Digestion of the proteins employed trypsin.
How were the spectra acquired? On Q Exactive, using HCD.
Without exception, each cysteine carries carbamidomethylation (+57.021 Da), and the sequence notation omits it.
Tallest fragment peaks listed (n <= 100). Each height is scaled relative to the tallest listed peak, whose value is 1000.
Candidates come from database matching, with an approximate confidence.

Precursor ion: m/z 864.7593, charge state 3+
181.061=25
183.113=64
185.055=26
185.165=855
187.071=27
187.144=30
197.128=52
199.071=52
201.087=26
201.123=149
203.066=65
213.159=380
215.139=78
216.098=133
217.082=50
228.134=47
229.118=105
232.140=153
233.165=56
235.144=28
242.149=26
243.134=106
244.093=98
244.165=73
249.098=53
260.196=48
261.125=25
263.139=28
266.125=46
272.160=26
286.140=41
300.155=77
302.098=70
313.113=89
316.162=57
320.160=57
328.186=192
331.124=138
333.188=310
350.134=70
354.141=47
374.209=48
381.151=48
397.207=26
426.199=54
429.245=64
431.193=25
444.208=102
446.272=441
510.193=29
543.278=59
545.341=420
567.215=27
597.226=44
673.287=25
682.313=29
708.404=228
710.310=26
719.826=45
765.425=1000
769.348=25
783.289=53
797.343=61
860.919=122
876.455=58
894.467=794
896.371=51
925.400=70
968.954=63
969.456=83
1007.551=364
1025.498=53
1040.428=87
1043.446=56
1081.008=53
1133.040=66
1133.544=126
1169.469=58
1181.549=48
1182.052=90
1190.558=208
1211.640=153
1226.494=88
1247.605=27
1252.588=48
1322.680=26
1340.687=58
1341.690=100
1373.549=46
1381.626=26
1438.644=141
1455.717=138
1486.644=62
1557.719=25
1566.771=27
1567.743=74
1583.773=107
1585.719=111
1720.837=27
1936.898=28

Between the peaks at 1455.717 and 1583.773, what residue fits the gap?
The two peaks differ by 128.056; this matches glutamine (Q), residue mass 128.059.

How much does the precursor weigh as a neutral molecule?
That works out to 2591.256 Da: (m/z − 1.00728) × 3.

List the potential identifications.
VIDSQLSEHQDEGFLEGYVLTGR (secure, 99%)

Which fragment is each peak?
y2: 232.140
y3: 333.188
y4: 446.272
y5: 545.341
y6: 708.404
y7: 765.425
y8: 894.467
y9: 1007.551
y11: 1211.640
y12: 1340.687
y13: 1455.717
y14: 1583.773
y15: 1720.837
y15²⁺: 860.919
y17: 1936.898
y17²⁺: 968.954
y18²⁺: 1025.498
y20²⁺: 1133.040
y21²⁺: 1190.558
b2: 213.159
b3: 328.186
b5: 543.278
b11: 1252.588
b12: 1381.626
b13: 1438.644
b13²⁺: 719.826
b14: 1585.719
y3-NH3: 316.162
y4-NH3: 429.245
y7-H2O²⁺: 374.209
y8-H2O: 876.455
y12-H2O: 1322.680
y19-NH3²⁺: 1081.008
y21-H2O²⁺: 1181.549
y21-NH3²⁺: 1182.052
b4-H2O: 397.207
b12-H2O²⁺: 682.313
a2: 185.165
a14: 1557.719
int(LS-H2O): 183.113
int(DS-H2O): 185.055
int(EG): 187.071
int(LT-CO): 187.144
int(LT-H2O): 197.128
int(SE-H2O): 199.071
int(LS): 201.123
int(DS): 203.066
int(LT): 215.139
int(SQ): 216.098
int(SE): 217.082
int(ID): 229.118
int(YV-CO): 235.144
int(QL): 242.149
int(LE): 243.134
int(QD): 244.093
int(YV): 263.139
int(HQ): 266.125
int(LTG): 272.160
int(LEG): 300.155
int(DEG): 302.098
int(DSQ-H2O): 313.113
int(GYV): 320.160
int(DSQ): 331.124
int(EGY): 350.134
int(SEH): 354.141
int(HQD): 381.151
int(IDSQ): 444.208
int(EHQD): 510.193
y17²⁺ isotope: 969.456
y20²⁺ isotope: 1133.544

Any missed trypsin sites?
Missed cleavages: none.

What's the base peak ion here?
The peak at m/z 765.425 comes from y7, that is, the last 7 residues (GYVLTGR), charge 1+.

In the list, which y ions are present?
y2, y3, y4, y5, y6, y7, y8, y9, y11, y12, y13, y14, y15, y17, y18, y20 and y21.